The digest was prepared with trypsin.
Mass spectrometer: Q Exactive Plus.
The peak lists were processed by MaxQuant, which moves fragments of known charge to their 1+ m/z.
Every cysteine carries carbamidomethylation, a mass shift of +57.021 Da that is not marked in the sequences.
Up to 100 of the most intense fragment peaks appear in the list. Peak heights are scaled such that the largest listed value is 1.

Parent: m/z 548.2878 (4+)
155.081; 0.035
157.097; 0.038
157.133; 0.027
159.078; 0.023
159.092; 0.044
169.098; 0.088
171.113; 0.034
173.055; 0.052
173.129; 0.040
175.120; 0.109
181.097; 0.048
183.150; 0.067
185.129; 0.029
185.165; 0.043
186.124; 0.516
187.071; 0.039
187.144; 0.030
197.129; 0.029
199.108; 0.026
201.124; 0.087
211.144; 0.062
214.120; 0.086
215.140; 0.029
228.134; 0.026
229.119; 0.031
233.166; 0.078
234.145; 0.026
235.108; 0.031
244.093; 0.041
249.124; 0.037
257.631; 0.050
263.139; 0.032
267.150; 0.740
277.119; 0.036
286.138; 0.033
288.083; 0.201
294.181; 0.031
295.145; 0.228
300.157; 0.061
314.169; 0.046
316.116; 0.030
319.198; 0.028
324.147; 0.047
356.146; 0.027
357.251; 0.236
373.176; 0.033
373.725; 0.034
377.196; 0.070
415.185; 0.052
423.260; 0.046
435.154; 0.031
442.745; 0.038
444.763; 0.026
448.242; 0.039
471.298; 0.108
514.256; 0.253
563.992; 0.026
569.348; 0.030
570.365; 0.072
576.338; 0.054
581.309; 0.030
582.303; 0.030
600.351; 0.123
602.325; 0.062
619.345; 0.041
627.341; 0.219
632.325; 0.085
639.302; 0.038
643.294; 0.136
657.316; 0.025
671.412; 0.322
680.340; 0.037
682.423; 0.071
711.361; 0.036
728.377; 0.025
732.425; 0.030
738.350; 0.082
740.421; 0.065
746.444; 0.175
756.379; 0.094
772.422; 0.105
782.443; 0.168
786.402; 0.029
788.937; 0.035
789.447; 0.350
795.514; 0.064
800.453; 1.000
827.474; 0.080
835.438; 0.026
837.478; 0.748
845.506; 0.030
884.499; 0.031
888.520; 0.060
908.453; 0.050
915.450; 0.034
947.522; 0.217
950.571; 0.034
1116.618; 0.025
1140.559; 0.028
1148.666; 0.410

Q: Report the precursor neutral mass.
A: 2189.122 Da; that is (m/z − 1.00728) times 4.

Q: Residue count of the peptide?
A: A total of 20 residues.

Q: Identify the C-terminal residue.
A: R (arginine).

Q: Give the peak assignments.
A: 175.120 y1 +R | 377.196 y3 +AM | 514.256 y4 +H | 257.631 y4^2 | 627.341 y5 +L | 314.169 y5^2 | 740.421 y6 +L | 837.478 y7 +P | 950.571 y8 +L | 1148.666 y10 +PT | 788.937 y14^2 | 563.992 y15^3 +L | 602.325 y16^3 +D | 214.120 b2 +NV | 186.124 a2 | 288.083 internal GDD

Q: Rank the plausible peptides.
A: NVGDDLNEGKPTLPLLHAMR (near certain)

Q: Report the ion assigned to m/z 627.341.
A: You are looking at y5 at m/z 627.341, which corresponds to the last 5 residues (LHAMR), charge 1+.

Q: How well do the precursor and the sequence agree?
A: Calculated m/z 548.2888 implies an error of -1.9 ppm.

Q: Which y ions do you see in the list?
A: y1, y3, y4, y5, y6, y7, y8, y10, y14, y15 and y16.